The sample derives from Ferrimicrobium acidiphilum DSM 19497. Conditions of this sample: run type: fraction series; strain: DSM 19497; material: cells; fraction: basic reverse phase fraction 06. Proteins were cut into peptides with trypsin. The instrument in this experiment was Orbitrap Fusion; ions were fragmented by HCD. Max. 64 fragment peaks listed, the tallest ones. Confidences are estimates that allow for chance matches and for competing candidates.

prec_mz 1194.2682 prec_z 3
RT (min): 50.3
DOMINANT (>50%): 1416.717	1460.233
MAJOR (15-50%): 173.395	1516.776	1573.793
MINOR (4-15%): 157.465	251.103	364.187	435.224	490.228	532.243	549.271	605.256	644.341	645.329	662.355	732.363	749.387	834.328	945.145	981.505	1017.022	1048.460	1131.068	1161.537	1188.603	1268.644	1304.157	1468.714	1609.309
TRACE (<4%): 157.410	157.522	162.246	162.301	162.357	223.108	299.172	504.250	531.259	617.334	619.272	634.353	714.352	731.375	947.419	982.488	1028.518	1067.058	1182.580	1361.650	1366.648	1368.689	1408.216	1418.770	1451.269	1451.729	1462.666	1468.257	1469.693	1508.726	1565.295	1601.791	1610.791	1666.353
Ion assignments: {"490.23": "y4", "605.26": "y5", "834.33": "y7", "947.42": "y8", "1048.46": "y9", "1161.54": "y10", "1361.65": "y12", "981.51": "y17^2+", "1017.02": "y18^2+", "1131.07": "y20^2+", "1268.64": "y22^2+", "1304.16": "y23^2+", "1416.72": "y25^2+", "1460.23": "y26^2+", "1516.78": "y27^2+", "1573.79": "y28^2+", "1609.31": "y29^2+", "251.10": "b2", "364.19": "b3", "435.22": "b4", "549.27": "b5", "662.36": "b6", "749.39": "b7", "1408.22": "y25-NH3^2+", "1451.73": "y26-NH3^2+", "1565.30": "y28-NH3^2+", "531.26": "b5-H2O", "532.24": "b5-NH3", "644.34": "b6-H2O", "645.33": "b6-NH3", "731.38": "b7-H2O", "732.36": "b7-NH3", "1028.52": "b10-NH3", "1601.79": "b15-H2O", "223.11": "a2", "1188.60": "precursor-NH3^3+", "299.17": "int LAN", "504.25": "int FQEV"}
Rank 1: SYLANLSPQAFQEVARPFVTSLITLNDDGEER
Match probability: 99%
Modifications: none | Chemical formula: C158H246N42O53 | Theoretical neutral mass: 3579.7845 Da | Precursor error: -0.5 ppm | Cleavages seen: 18 of 31 | Source protein: Glutamate--tRNA ligase (gltX, A0A0D8FW12) | Position in protein: 307-338 | Organism: Ferrimicrobium acidiphilum | Measured neutral mass: 3579.783 Da